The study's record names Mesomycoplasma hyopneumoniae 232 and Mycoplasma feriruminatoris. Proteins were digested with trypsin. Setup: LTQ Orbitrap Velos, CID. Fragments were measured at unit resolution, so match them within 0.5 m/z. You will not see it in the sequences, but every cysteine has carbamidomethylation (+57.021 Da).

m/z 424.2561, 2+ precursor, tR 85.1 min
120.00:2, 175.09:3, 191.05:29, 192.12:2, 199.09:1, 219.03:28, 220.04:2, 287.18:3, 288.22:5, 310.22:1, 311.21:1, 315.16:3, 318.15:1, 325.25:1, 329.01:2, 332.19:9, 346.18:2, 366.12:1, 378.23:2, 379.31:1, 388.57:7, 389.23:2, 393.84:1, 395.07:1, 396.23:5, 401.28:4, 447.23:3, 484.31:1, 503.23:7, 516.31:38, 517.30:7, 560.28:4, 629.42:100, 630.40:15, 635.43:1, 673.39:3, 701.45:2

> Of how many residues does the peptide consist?
Residues: 7.

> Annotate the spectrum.
120.00 (immonium F) | 175.09 (y1) | 191.05 (a2) | 219.03 (b2) | 288.22 (y2) | 332.19 (b3) | 401.28 (y3) | 447.23 (b4) | 516.31 (y4) | 517.30 (y4 M+1) | 560.28 (b5) | 629.42 (y5) | 630.40 (y5 M+1) | 673.39 (b6)

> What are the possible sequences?
1. AFLDLIR, confident, 99%

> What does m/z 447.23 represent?
mz=447.23; ion=b4; description=the first 4 residues (AFLD), charge 1+